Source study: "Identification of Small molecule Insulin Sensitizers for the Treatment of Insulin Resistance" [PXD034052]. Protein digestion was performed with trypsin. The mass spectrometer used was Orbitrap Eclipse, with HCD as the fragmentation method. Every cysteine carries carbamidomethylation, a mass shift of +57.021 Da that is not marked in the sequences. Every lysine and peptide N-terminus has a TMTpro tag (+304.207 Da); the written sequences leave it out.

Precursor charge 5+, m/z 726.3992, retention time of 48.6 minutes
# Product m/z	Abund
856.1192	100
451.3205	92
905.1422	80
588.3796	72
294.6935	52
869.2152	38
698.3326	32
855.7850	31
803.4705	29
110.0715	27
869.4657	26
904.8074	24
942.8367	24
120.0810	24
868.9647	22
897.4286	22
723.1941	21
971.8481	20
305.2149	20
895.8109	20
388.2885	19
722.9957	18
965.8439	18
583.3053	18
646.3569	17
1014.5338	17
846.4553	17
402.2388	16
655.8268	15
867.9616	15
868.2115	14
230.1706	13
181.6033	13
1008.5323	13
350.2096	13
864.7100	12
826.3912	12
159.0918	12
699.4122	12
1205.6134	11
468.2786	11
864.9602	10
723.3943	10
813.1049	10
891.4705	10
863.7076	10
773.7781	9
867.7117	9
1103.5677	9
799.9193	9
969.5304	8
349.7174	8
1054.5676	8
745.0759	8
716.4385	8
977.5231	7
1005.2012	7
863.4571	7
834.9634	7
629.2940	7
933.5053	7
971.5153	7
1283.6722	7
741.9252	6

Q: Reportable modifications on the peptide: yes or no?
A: Negative.

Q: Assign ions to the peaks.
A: 451.3205 (y1); 588.3796 (y2); 294.6935 (y2 2+); 716.4385 (y3); 803.4705 (y4); 402.2388 (y4 2+); 846.4553 (y12 2+); 468.2786 (b1); 583.3053 (b2); 698.3326 (b3); 826.3912 (b4); 897.4286 (b5); 655.8268 (b8 2+); 646.3569 (b11 3+); 855.7850 (b17 3+); 904.8074 (b18 3+); 971.5153 (b20 3+); 699.4122 (y3-NH3); 350.2096 (y3-NH3 2+); 722.9957 (precursor-NH3 5+); 629.2940 (int(PPTFGE)); 110.0715 (imm. H); 120.0810 (imm. F); 159.0918 (imm. W); 305.2149 (whole tag); 723.1941 (precursor-NH3 5+ 13C); 723.3943 (precursor-NH3 5+ 13C2); 971.8481 (b20 3+ 13C)

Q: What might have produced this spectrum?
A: YDDQAWARPPKPPTFGEFLSQHK
Confidence: almost certain, 99%
Lower-ranked matches: nothing close

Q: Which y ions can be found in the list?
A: y1, y2, y3, y4 and y12.

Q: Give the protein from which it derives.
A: Coiled-coil domain-containing protein 9 (Ccdc9, Q8VC31), residues 314 to 336.

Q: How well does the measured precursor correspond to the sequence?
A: The calculated m/z is 726.3964, so the error is +3.9 ppm.

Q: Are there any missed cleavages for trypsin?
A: The peptide contains none.